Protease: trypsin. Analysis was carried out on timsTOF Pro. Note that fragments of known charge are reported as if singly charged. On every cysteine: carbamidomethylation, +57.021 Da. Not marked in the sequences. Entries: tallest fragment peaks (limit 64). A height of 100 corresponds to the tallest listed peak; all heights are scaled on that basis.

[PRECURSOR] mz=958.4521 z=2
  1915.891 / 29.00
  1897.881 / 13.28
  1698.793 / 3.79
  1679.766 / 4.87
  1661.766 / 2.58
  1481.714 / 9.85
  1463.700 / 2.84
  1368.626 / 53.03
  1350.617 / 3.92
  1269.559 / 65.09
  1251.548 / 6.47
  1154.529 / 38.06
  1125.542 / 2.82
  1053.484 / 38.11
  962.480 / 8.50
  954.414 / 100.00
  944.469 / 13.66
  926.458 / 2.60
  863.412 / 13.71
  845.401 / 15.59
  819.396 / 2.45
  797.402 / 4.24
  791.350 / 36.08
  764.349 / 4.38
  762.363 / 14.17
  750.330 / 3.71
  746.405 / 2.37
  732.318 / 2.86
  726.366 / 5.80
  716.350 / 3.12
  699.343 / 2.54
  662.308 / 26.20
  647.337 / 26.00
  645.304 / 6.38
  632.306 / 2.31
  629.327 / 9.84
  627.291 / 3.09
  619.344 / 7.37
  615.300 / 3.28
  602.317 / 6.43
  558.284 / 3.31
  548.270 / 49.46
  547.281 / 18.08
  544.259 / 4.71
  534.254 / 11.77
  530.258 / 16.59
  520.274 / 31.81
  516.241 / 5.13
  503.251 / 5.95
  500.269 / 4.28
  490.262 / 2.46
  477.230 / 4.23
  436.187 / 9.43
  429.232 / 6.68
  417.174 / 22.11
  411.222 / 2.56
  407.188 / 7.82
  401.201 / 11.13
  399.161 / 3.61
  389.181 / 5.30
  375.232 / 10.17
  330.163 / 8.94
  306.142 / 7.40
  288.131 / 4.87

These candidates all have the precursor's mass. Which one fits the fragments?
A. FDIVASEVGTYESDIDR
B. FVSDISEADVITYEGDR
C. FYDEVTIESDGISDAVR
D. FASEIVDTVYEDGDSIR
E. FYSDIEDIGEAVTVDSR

Option D.

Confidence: 99%
Peak labels:
  375.232 y3
  490.262 y4
  547.281 y5
  662.308 y6
  791.350 y7
  954.414 y8
  1053.484 y9
  1154.529 y10
  1269.559 y11
  1368.626 y12
  1481.714 y13
  306.142 b3
  548.270 b5
  647.337 b6
  762.363 b7
  863.412 b8
  962.480 b9
  1125.542 b10
  1251.548 y11-H2O
  1350.617 y12-H2O
  1463.700 y13-H2O
  1679.766 y15-H2O
  288.131 b3-H2O
  417.174 b4-H2O
  530.258 b5-H2O
  629.327 b6-H2O
  845.401 b8-H2O
  944.469 b9-H2O
  520.274 a5
  619.344 a6
  1915.891 prec
  330.163 internal SEI
  401.201 internal ASEI
  429.232 internal SEIV